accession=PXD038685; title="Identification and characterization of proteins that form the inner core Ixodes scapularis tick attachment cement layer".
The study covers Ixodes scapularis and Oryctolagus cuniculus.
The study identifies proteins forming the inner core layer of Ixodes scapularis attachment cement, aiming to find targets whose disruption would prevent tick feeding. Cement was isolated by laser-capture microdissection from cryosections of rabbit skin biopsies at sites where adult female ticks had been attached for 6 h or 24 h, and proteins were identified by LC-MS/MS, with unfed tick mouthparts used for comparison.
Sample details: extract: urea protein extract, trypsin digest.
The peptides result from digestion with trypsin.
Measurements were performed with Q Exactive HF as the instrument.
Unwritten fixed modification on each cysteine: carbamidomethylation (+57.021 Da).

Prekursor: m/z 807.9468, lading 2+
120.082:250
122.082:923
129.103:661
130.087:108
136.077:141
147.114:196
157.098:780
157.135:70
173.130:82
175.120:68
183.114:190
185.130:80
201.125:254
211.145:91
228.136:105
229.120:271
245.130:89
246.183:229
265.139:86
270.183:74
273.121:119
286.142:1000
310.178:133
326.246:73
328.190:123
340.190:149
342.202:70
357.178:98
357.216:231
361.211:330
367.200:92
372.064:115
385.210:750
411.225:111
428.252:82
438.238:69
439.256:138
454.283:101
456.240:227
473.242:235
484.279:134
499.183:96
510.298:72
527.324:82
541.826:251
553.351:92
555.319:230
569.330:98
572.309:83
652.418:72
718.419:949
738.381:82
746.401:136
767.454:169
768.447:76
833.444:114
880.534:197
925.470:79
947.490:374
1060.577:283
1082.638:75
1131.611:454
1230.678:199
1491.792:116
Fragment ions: y1 +K (147.114); y2 +V (246.183); y3 +D (361.211); y6 +PFI (718.419); y7 +D (833.444); y8 +N (947.490); y9 +I (1060.577); y10 +A (1131.611); y11 +V (1230.678); b2 +GV (157.098); b3 +E (286.142); b4 +V (385.210); b5 +V (484.279); b6 +A (555.319); y1-NH3 (130.087); b4-H2O (367.200); a2 (129.103); a4 (357.216); a6 (527.324); int. AI-CO (157.135); int. AI (185.130); int. VE-CO (201.125); int. IN (228.136); int. VE (229.120); int. PF (245.130); int. VVA (270.183); int. VEV-H2O (310.178); int. VEV (328.190); int. DPFI (473.242); int. PFIDV (572.309); imm(F) (120.082)
Top hit: GVEVVAINDPFIDVK
Match confidence: 0.99
Alternatives: -
Mods: none
Chemical formula: C74H119N17O23
Theoretical neutral mass: 1613.8665 Da
Mass error: +7.8 ppm
Explained intensity: 66%
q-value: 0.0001
Organism: Ixodes scapularis
Measured neutral mass: 1613.879 Da
Residues whose order the peaks leave open: G1-V2, P10-I12